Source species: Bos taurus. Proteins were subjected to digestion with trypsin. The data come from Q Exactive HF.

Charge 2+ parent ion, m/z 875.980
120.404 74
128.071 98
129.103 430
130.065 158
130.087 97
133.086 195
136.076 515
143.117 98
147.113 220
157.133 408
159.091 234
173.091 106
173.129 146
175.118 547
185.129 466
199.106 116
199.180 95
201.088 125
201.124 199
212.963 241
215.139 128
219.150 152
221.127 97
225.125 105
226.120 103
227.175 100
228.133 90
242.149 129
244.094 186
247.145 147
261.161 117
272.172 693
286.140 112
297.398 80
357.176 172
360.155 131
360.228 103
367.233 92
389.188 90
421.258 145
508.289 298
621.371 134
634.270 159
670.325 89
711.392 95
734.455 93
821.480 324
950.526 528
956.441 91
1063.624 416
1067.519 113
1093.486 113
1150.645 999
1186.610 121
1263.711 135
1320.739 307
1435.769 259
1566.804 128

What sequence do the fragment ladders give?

Precursor: m/z 875.980; charge: 2+; neutral mass: 1749.945 Da.

y ions, from the C-terminus, starting at water plus a proton (19.018):
y1 175.118: +156.100 = R
y3 421.258: +246.140 = tentatively F + V, order unknown
y4 508.289: +87.031 = S
y5 621.371: +113.082 = L/I
y6 734.455: +113.084 = L/I
y7 821.480: +87.025 = S
y8 950.526: +129.046 = E
y9 1063.624: +113.098 = L/I
y10 1150.645: +87.021 = S
y11 1263.711: +113.066 = L/I
y12 1320.739: +57.028 = G
y13 1435.769: +115.030 = D
y14 1566.804: +131.035 = M
Gap between the last y ion and the whole peptide (MH+): 184.15 = a gap that this step does not resolve

These steps get as far as [gap 184.15]MDGLSLESLLS[gap 246.140]R, leaving the gaps open. Each L may be isoleucine.

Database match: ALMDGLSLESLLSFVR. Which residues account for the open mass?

184.15 = AL (calculated 184.121)
246.140 = FV (calculated 246.137)
The whole peptide comes to 1749.934 Da, against 1749.945 measured.

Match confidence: probable
Fragment ions:
157.133: a2
173.129: int LS-CO
175.118: y1
185.129: b2
199.180: int LL-CO
201.124: int LS
219.150: int FV-CO
227.175: int LL
247.145: int FV
286.140: int DGL
421.258: y3
508.289: y4
621.371: y5
670.325: b7-H2O
734.455: y6
821.480: y7
950.526: y8
1063.624: y9
1150.645: y10
1263.711: y11
1320.739: y12
1435.769: y13
1566.804: y14